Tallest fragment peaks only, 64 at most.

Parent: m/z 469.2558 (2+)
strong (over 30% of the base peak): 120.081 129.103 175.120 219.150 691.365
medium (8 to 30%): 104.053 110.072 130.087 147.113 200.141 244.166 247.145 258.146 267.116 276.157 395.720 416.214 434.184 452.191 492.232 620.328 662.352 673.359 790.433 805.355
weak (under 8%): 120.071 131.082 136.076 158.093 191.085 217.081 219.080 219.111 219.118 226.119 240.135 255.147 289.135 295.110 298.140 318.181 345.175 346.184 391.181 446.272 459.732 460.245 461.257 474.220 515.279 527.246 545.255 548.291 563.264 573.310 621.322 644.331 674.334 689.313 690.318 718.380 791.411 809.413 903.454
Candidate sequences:
1) FVAKTDEK 99%
Modified residues: none
Chemical formula: C42H68N10O14
Precursor error: +5.8 ppm
Share of listed intensity explained: 67%
Bonds covered: 7 of 7
Protein: Ribosome-recycling factor (frr, Q72DQ9)
Residues: 168-175
Precursor neutral mass: 936.497 Da
Order not fixed by the main ion series: none
Assignments:
ion	m/z
y1	147.11
y2	276.16
y3	391.18
y4	492.23
y5	620.33
y6	691.37
y6^2	346.18
y7	790.43
y7^2	395.72
b2	247.15
b3	318.18
b6	662.35
y1-H2O	129.10
y1-NH3	130.09
y2-H2O	258.15
y4-H2O	474.22
y6-H2O	673.36
y6-NH3	674.33
a2	219.15
prec-H2O^2	460.25
AK internal	200.14
TD internal	217.08
AKTD internal	416.21
Imm-F	120.08

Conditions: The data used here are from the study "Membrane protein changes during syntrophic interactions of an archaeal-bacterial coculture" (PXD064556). The study covers Nitratidesulfovibrio vulgaris str. Hildenborough and Methanococcus maripaludis S2. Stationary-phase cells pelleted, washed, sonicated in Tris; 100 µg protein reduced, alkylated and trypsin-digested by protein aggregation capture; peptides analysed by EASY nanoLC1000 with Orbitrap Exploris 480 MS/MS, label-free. Experimental condition: material: whole cells; medium: CCMA medium, anaerobic, 37 °C; time: stationary phase. Enzyme used for proteolysis: trypsin. Peptides were fragmented with HCD and the spectra were recorded on Orbitrap Exploris 480.